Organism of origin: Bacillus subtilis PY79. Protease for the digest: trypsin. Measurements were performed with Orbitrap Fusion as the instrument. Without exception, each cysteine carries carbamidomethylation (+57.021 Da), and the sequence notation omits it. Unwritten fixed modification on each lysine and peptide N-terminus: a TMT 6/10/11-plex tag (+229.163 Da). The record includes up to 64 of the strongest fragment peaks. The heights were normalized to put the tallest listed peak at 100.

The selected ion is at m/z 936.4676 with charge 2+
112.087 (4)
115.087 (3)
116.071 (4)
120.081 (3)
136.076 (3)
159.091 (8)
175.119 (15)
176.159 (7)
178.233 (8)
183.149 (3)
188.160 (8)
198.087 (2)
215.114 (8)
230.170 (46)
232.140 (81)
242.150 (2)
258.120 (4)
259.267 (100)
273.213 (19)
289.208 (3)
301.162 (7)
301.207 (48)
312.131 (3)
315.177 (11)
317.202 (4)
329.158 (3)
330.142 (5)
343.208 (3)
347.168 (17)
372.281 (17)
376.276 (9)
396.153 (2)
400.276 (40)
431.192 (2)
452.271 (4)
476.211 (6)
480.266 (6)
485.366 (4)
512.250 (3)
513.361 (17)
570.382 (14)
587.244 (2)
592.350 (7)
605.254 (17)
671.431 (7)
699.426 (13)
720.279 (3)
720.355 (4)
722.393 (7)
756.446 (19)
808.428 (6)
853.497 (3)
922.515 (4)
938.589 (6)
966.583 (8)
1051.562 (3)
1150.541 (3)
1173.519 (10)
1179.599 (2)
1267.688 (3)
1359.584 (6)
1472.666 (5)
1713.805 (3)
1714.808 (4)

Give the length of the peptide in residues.
It has 15 residues.

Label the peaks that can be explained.
y1 +R 175.119
y2 +G 232.140
y3 +N(deam) 347.168
y4 +E 476.211
y5 +E 605.254
y6 +D 720.279
y10 1173.519
y12 +GE 1359.584
y13 +I 1472.666
b1 +A 301.207
b2 +V 400.276
b3 +I 513.361
b4 +G 570.382
b5 +E 699.426
b6 +G 756.446
b7 +P 853.497
b8 +L 966.583
b10 +WD 1267.688
y2-NH3 215.114
y3-H2O 329.158
y3-NH3 330.142
y5-H2O 587.244
a1 273.213
a2 372.281
a3 485.366
a5 671.431
a8 938.589
internal PLWD 512.250
Imm-R-NH3 112.087
Imm-W 159.091
tag ion 230.170

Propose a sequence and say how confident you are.
AVIGEGPLWDEEN(deam)GR
Probability correct: 99%